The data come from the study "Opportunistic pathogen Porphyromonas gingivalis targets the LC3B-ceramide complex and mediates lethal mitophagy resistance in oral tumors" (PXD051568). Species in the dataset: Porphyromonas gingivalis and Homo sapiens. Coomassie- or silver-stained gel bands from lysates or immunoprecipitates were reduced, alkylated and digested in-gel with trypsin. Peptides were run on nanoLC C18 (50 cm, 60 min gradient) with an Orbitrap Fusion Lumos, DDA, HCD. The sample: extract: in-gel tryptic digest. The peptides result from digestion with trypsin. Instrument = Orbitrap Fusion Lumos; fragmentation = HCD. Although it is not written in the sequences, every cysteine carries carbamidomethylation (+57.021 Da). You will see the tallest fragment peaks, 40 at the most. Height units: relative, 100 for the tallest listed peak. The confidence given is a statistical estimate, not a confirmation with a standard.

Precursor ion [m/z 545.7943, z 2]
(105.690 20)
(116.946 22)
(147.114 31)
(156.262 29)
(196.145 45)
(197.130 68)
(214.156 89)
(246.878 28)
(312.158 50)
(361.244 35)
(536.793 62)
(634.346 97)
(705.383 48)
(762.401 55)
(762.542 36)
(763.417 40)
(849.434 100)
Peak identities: 147.114 y1+, 214.156 a2+, 312.158 b3-NH3+, 361.244 y3+, 536.793 precursor-H2O++, 634.346 y6+, 705.383 y7+, 762.401 y8+, 849.434 y9+
Best hit: QLSGAGSETLK, probability 99%
Mods: none | Matched intensity: 66% | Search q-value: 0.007 | Protein match: Iron-sulfur cluster transfer protein NUBPL (NUBPL, Q8TB37) | Position in protein: 36-46 | Measured neutral mass: 1089.574 Da